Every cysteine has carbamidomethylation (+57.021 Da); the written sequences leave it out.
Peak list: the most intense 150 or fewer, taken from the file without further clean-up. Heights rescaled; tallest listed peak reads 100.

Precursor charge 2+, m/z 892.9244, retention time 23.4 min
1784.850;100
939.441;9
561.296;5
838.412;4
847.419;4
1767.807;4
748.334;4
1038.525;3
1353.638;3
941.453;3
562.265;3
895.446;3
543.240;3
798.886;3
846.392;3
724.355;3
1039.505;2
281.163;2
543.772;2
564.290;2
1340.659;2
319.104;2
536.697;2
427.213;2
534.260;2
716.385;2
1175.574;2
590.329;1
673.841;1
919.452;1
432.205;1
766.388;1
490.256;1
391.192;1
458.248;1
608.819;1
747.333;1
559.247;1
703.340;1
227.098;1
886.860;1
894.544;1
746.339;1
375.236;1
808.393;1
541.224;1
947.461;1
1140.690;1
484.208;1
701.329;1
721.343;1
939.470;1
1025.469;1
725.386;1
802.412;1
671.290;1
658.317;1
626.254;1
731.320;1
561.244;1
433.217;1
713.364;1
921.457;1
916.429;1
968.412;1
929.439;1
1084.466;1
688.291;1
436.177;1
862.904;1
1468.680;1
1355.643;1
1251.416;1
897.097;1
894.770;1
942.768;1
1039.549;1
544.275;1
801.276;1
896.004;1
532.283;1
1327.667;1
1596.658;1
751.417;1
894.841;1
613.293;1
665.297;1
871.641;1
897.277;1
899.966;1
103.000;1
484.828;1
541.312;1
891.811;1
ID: STKDEWVTNYADLSR (0.99)
Monoisotopic mass: 1783.8377 Da
Precursor mass error: -1.9 ppm
Protein: Probable carboxylesterase 120 (LOC104245148, A0A1U7Y4I0)
Residues: 143-157
Precursor neutral mass: 1783.834 Da
Residues whose order the peaks leave open: S1-T2, L13-R15
Peak labels: 375.236: y3, 490.256: y4, 561.296: y5, 724.355: y6, 838.412: y7, 939.441: y8, 1038.525: y9, 1353.638: y11, 1468.680: y12, 798.886: y13(2+), 432.205: b4, 561.244: b5, 747.333: b6, 846.392: b7, 947.461: b8, 921.457: y8-H2O, 543.240: b5-H2O, 929.439: b8-H2O, 919.452: a8, 559.247: int KDEW

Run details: The material is from Nicotiana benthamiana. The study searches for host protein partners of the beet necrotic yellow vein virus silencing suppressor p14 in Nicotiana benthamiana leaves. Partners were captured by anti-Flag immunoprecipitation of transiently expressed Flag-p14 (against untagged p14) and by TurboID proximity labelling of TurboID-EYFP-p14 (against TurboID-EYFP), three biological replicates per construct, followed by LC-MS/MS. Experimental condition: material: leaf; treatment: TurboID-EYFP-p14 (bait); extract: streptavidin enrichment of biotinylated proteins; dose: 200 µM biotin; time: 40 h post-infiltration plus 6 h biotin; method: timsTOF Pro 2, DDA. The digestion used trypsin.